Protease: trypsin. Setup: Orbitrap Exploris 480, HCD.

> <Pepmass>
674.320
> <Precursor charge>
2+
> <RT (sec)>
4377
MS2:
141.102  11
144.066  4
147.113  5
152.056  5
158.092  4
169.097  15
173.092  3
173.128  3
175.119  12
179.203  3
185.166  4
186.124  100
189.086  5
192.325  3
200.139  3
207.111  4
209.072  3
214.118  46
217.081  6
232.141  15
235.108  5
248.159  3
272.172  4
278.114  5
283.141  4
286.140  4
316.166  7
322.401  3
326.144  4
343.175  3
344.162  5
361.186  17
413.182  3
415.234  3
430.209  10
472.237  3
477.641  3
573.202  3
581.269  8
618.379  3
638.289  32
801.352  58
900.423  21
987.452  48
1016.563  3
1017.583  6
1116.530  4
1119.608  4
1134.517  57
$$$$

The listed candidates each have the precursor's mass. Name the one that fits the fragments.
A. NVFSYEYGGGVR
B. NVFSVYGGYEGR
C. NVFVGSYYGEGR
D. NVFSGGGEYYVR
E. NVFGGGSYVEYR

NVFSVYGGYEGR, option B.

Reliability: firm
Peak labels: {"y1 +R": 175.119, "y2 +G": 232.141, "y5 +GYE": 581.269, "y6 +G": 638.289, "y7 +Y": 801.352, "y8 +V": 900.423, "y10 +FS": 1134.517, "b2 +NV": 214.118, "b3 +F": 361.186, "b9": 987.452, "y1-NH3": 158.092, "b3-H2O": 343.175, "b3-NH3": 344.162, "b4-H2O": 430.209, "a2": 186.124, "int. FS-CO": 207.111, "int. FS": 235.108, "int. YGG": 278.114}